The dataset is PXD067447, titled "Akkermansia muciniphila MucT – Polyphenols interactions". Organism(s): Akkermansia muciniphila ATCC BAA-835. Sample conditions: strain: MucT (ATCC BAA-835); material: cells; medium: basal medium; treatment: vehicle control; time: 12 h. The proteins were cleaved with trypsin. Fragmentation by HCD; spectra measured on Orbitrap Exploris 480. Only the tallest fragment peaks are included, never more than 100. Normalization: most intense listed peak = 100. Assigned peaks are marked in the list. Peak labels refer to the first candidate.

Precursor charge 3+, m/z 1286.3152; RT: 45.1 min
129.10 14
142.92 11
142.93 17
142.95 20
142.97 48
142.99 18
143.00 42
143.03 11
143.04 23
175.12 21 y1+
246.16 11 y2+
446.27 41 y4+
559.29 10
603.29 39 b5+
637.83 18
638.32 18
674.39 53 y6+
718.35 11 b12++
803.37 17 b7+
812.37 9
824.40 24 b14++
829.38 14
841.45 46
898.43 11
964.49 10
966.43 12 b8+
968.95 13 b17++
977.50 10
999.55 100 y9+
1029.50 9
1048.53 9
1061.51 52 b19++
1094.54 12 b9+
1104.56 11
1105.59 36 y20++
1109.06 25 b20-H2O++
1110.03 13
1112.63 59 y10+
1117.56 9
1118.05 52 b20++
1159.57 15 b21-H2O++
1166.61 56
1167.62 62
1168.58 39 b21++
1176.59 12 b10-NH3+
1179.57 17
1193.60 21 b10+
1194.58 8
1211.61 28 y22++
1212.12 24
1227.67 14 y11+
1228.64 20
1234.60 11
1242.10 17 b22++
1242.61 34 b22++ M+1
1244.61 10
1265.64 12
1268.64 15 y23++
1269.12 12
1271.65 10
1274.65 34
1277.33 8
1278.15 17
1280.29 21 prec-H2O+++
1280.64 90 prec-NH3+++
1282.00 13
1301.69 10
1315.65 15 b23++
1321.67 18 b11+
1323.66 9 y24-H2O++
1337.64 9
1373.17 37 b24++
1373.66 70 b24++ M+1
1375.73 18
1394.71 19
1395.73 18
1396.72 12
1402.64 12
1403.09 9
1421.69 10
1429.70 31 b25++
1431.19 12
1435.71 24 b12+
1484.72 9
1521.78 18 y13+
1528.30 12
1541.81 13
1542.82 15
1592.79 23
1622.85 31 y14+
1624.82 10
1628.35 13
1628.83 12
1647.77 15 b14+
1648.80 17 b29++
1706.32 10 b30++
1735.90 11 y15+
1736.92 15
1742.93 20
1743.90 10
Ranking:
1. VMRTDAEYKVQNPDGTMGKITFFDIPLDLDSIAR (0.99)
Modified residues: none
Formula: C170H270N44O54S2
Theoretical neutral mass: 3855.9175 Da
Matched intensity: 54%
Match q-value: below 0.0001
Source protein: NADH dehydrogenase (Quinone) (Amuc_1612, B2ULY8)
Protein positions: 305-338
Species: Akkermansia muciniphila
Precursor neutral mass: 3855.924 Da
Order not shown by the fragments: V1-D5, A6-E7, P13-D14, G15-M17, G18-K19, P26-D28, S31-I32